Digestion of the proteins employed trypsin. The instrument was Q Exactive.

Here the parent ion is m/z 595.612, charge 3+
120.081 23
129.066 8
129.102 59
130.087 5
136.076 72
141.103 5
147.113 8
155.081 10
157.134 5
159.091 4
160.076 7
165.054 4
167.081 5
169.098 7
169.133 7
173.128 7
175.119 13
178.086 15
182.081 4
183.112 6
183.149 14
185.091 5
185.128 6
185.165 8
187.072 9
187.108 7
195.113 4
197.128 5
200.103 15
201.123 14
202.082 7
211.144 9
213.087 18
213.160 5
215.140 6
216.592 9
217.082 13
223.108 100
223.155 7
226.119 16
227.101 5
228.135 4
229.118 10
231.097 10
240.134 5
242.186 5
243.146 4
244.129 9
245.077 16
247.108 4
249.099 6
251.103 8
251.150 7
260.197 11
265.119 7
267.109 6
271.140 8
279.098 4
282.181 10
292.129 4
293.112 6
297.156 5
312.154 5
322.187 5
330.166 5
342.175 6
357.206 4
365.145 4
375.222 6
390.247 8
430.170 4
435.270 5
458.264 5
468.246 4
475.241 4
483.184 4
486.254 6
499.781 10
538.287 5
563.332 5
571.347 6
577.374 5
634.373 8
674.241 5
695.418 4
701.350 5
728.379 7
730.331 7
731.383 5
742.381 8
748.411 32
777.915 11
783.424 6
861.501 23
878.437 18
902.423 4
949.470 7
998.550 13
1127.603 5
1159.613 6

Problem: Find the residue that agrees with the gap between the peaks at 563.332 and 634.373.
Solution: Subtraction gives 71.041, which matches the residue mass of alanine (A) (71.037).

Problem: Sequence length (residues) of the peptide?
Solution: Residues: 14.

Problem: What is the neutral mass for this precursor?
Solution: 1783.814 Da, which is the difference m/z − 1.00728 multiplied by 3.

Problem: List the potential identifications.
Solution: SYDEYEHLNAQLFR - very strong

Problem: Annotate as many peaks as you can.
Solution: 223.108 [a2+]; 136.076 [immonium Y]; 748.411 [y6+]; 861.501 [y7+]; 120.081 [immonium F]; 175.119 [y1+]; 998.550 [y8+]; 499.781 [y8++]; 634.373 [y5+]; 251.103 [b2+]; 322.187 [y2+]; 563.332 [y4+]; 435.270 [y3+]; 731.383 [y6-NH3+]; 1127.603 [y9+]; 701.350 [y11-H2O++]; 430.170 [int(YEH)]
Probably mixed in: AGAAAIVAPIAPFEDSRK, 3+, precursor 595.33. Ions: 129.066 [b2+]; 147.113 [y1+]; 200.103 [b3+]; 271.140 [b4+]; 342.175 [b5+]; 390.247 [y3+]; 878.437 [y7+]; 949.470 [y8+]; 1159.613 [y10+]